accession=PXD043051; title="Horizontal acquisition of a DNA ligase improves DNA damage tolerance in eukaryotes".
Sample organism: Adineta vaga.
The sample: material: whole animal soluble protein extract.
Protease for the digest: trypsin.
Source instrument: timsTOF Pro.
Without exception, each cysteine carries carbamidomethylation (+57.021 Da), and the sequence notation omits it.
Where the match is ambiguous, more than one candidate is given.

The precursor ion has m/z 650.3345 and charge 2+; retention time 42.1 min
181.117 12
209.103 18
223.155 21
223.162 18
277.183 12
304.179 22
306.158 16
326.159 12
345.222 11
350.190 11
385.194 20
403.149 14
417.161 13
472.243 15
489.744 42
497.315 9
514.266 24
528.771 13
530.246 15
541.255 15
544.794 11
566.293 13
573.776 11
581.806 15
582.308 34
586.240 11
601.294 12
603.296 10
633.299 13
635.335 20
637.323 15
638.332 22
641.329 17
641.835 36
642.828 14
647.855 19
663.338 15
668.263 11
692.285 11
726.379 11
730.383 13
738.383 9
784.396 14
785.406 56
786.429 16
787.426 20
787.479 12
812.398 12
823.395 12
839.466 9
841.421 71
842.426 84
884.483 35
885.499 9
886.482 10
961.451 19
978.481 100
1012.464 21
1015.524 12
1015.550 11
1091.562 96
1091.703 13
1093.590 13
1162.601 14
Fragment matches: y5 637.32 | y6 784.40 | y7 841.42 | y8 978.48 | y8 2+ 489.74 | y9 1091.56 | y10 1162.60 | y10 2+ 581.81 | b2 209.10 | b6 663.34 | b9 1012.46 | y8-NH3 961.45 | b3-H2O 304.18 | precursor-H2O 2+ 641.33
Proposed peptide: HALHGFFDSLR (prob. 99%)
Precursor mass error: +1.9 ppm
Observed mass: 1298.654 Da